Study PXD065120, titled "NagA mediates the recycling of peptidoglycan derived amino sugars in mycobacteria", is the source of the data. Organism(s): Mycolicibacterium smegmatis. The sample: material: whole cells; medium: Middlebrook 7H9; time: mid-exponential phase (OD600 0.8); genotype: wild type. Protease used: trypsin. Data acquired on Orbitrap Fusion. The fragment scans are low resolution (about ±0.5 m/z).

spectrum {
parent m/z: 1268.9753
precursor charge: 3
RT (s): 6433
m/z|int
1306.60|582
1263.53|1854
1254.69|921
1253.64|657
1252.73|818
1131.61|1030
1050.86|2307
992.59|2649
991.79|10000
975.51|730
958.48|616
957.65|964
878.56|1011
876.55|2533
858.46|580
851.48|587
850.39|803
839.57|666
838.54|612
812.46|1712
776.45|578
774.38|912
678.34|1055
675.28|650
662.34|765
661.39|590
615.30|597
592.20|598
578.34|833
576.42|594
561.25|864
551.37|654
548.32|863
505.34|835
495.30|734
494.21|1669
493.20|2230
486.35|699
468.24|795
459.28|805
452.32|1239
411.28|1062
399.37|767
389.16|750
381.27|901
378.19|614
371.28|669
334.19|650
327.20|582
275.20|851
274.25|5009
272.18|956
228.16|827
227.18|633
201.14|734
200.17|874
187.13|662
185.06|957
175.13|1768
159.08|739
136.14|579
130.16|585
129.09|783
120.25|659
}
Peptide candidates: {"GITVLGDRPPMVSVTNADPERIYELLEEFSSDVR": "90%"}
Mods: none
Calculated monoisotopic mass: 3803.9040 Da
Matched intensity: 36%
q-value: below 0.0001
Protein: Fatty acid synthase (MSMEI_4637, I7GCU8)
Protein positions: 197-230
Organism: Mycolicibacterium smegmatis
Measured neutral mass: 3803.904 Da
Stretches of unproven order: G1-T3, V4-D7, P9-D18, P19-E20, R21-E27, E28-S31
Peaks accounted for: 120.25 = imm F, 136.14 = imm Y, 175.13 = y1+, 272.18 = b3+, 274.25 = y2+, 389.16 = y3+, 459.28 = y4-NH3+, 812.46 = b8+, 839.57 = y7+, 878.56 = y14++, 991.79 = y16++, 1050.86 = y27+++